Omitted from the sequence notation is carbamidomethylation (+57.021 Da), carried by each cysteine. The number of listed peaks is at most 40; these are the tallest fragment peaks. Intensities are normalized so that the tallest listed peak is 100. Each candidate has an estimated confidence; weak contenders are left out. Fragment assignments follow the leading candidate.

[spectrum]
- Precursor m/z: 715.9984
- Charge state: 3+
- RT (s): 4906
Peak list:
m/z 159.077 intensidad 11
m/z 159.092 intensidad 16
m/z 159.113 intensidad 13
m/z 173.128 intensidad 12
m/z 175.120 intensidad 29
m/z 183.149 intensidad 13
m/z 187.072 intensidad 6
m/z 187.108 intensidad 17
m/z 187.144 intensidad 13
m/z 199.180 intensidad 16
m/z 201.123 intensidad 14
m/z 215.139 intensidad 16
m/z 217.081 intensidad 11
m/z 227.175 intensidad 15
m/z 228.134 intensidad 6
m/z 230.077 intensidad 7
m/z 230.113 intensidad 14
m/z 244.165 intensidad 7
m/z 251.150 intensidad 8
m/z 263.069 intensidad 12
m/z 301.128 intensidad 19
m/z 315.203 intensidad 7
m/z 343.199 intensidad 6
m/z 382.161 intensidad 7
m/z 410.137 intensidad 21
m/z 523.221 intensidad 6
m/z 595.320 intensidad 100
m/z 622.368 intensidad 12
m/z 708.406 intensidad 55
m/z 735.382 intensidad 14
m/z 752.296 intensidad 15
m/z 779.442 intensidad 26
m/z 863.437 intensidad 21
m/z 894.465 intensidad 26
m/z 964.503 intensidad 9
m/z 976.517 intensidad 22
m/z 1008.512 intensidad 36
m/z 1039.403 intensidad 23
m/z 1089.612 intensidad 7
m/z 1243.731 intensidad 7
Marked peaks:
595.320	y5
708.406	y6
1008.512	y9
175.120	y1
894.465	y8
779.442	y7
1039.403	b9
410.137	b3
752.296	b6
201.123	int. VT
263.069	b2
173.128	int. VT-CO
217.081	int. TD
159.077	int. DA-CO
230.077	int. ND
187.072	int. DA
523.221	b4
228.134	int. IN
Plausible peptides:
1) M[+15.9949]DFINDATDVNDALGYVTR, confident
Calculated mass: 2144.9684 Da
Intensity explained: 60%
Protein match: Collagen alpha-1(VI) chain (COL6A1, P12109)
Protein positions: 907-925
Taxon: Homo sapiens
Order taken from the database: M1-D2, N5-D6, A7-D9, G15-T18

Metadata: The analysed material came from Homo sapiens. The sample: material: lung tissue; clinical group: adjacent non-malignant lung tissue; method: nanoLC-MS/MS, Q Exactive Plus, data-dependent, label-free. Fragmentation used: HCD.